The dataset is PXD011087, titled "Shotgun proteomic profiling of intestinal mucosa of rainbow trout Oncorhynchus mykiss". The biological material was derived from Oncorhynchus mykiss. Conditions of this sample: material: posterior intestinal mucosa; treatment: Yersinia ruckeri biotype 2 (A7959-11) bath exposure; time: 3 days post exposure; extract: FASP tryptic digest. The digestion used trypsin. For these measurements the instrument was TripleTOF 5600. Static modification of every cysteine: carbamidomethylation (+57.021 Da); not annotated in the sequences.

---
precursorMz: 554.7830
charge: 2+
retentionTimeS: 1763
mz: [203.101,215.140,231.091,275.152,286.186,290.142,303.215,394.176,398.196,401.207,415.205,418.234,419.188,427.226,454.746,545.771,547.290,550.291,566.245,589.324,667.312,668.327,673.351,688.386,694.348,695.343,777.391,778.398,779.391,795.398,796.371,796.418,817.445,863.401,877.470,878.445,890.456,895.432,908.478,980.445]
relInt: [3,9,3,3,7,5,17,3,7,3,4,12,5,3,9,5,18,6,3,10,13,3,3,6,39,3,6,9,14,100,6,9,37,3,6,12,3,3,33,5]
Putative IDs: {"AEITFEDRK": 0.99}
Modified residues: none
Theoretical neutral mass: 1107.5560 Da
Error: -4.1 ppm
Share of listed intensity explained: 59%
Precursor neutral mass: 1107.551 Da
Residues whose order the peaks leave open: A1-E2, R8-K9
Fragment annotation: y(2) +RK (303.22), y(3) +D (418.23), y(4) +E (547.29), y(5) +F (694.35), y(6) +T (795.40), y(6)(2+) (398.20), y(7) +I (908.48), y(7)(2+) (454.75), y(2)-17 (286.19), y(3)-17 (401.21), y(6)-18 (777.39), y(7)-18 (890.46), prec-18(2+) (545.77), int IT (215.14)